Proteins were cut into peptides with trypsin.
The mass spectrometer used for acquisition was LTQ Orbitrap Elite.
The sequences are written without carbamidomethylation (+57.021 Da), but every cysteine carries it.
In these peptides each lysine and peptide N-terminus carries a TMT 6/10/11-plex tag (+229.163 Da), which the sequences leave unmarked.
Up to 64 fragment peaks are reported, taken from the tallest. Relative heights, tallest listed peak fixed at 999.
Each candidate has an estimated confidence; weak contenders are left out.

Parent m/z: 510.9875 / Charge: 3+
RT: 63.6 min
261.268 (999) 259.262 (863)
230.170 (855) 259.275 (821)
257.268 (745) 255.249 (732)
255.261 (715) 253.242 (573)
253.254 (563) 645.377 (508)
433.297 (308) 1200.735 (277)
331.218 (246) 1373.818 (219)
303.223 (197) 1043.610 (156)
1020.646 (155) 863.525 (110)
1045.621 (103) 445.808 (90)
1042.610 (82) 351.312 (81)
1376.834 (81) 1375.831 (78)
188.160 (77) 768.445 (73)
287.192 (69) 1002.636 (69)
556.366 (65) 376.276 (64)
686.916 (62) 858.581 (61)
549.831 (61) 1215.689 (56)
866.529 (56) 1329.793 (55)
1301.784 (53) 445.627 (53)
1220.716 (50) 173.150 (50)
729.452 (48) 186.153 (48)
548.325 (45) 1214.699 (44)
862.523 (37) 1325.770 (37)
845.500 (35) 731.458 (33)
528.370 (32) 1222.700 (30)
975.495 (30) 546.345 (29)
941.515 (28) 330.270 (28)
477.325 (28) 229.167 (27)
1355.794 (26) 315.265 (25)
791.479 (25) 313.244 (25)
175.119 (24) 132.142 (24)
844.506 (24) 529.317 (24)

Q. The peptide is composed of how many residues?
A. Residue count: 8.

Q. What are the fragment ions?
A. 376.276 (y1 +K); 433.297 (y2 +G); 548.325 (y3 +D); 645.377 (y4 +P); 1002.636 (y5 +K); 1200.735 (y7 +PT); 331.218 (b1 +T); 529.317 (b3 +PT); 549.831 (b6^2 +KPD); 303.223 (a1); 230.170 (tag ion)

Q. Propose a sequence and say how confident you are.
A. TPTKPDGK
Conf.: high, 99%
Other possibilities: none in contention